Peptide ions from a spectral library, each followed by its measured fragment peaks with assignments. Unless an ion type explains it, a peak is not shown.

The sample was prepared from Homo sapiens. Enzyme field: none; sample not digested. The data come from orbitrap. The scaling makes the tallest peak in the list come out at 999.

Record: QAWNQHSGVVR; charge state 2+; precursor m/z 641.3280
peak 101.0716 44 [a1]
peak 110.0722 134 [imm H]
peak 159.0920 264 [imm W]
peak 172.1086 116 [a2]
peak 175.1196 402 [y1]
peak 182.0928 167 [b2-H2O]
peak 200.1038 197 [b2]
peak 274.1864 50 [y2]
peak 369.1559 67 [b3-NH3]
peak 386.1805 76 [b3]
peak 430.2766 228 [y4]
peak 448.7387 177 [y8(2+)]
peak 517.3135 458 [y5]
peak 533.2667 93 [y9-NH3(2+)]
peak 610.2784 41 [b5-H2O]
peak 611.2570 79 [b5-NH3]
peak 632.8154 999 [precursor-NH3(2+)]
peak 654.3652 485 [y6]
peak 748.3145 51 [b6-NH3]
peak 782.4265 346 [y7]
peak 879.4398 63 [y8-NH3]
peak 896.4752 432 [y8]
peak 1082.5547 967 [y9]
peak 1090.5018 54 [b10-NH3]
peak 1153.5778 391 [y10]
Confidence: 0.99